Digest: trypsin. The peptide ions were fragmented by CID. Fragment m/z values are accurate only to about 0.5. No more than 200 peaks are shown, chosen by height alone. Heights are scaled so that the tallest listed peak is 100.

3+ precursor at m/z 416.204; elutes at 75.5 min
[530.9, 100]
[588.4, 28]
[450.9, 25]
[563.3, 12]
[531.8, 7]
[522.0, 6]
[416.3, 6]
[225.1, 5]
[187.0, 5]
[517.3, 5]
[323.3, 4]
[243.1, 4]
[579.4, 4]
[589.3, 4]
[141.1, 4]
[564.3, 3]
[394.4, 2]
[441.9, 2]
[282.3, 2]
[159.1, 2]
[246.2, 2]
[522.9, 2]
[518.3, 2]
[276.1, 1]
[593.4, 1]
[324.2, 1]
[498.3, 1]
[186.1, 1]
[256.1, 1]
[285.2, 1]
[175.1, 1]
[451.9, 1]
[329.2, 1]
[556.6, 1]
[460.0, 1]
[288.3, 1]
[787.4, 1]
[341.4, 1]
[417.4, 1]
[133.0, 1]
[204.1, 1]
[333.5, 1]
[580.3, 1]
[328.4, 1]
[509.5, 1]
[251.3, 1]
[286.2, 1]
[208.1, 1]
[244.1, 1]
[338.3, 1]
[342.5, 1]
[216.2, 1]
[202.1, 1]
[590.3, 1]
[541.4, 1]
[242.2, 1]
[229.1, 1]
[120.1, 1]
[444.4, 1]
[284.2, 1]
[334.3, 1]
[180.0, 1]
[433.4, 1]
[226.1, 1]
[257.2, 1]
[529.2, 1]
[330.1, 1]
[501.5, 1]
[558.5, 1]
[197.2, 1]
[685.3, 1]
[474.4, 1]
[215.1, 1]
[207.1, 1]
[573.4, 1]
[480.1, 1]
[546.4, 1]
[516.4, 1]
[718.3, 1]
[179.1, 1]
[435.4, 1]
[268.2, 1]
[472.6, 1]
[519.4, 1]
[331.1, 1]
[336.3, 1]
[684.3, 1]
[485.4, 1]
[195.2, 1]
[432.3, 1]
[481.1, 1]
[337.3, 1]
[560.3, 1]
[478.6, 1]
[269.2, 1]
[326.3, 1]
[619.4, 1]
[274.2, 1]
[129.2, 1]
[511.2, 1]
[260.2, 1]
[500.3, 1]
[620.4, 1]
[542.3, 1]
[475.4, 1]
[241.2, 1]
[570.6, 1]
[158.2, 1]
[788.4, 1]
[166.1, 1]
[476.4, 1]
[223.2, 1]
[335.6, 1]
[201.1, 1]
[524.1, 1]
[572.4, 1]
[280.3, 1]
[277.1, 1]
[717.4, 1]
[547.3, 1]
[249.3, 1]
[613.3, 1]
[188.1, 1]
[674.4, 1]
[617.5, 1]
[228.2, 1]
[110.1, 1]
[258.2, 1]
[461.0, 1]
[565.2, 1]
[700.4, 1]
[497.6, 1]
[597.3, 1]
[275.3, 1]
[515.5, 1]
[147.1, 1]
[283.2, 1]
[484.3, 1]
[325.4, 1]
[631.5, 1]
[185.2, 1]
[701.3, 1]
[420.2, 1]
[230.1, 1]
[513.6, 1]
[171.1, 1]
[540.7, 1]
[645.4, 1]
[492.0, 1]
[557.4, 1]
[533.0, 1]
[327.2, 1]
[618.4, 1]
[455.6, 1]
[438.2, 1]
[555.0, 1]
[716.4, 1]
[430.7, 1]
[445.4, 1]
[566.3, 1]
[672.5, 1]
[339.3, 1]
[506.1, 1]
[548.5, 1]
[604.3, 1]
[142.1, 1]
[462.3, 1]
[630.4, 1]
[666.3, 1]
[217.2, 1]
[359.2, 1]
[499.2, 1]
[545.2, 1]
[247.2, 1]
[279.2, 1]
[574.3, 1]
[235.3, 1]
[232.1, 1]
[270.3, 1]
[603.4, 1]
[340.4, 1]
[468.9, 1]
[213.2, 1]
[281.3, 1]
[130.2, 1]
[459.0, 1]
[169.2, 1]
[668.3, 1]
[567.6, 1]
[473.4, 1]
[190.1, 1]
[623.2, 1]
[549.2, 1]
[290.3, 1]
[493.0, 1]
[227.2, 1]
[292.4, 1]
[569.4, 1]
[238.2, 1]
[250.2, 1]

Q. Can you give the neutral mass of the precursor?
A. 1245.590 Da, i.e. (m/z − 1.00728) × 3.

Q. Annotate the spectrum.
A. 187.0 [b2] | 394.4 [y7 2+] | 441.9 [y8-H2O 2+] | 450.9 [y8 2+] | 530.9 [y9 2+] | 563.3 [y5] | 564.3 [y5 13C] | 579.4 [y10-H2O 2+] | 588.4 [y10 2+]

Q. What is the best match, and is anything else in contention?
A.
* ADC[+57.0215]LSHFGLAR, very strong, 99%

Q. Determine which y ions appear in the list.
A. y5, y7, y8, y9 and y10.

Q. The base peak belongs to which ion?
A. The peak at m/z 530.9 comes from y9 2+, that is, the last 9 residues (CLSHFGLAR), charge 2+.

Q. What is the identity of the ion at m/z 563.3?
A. At m/z 563.3: y5, corresponding to the last 5 residues (FGLAR), charge 1+.

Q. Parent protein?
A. Phenylalanine--tRNA ligase beta subunit (pheT, Q6MMJ1, Bdellovibrio bacteriovorus), residues 170 to 180.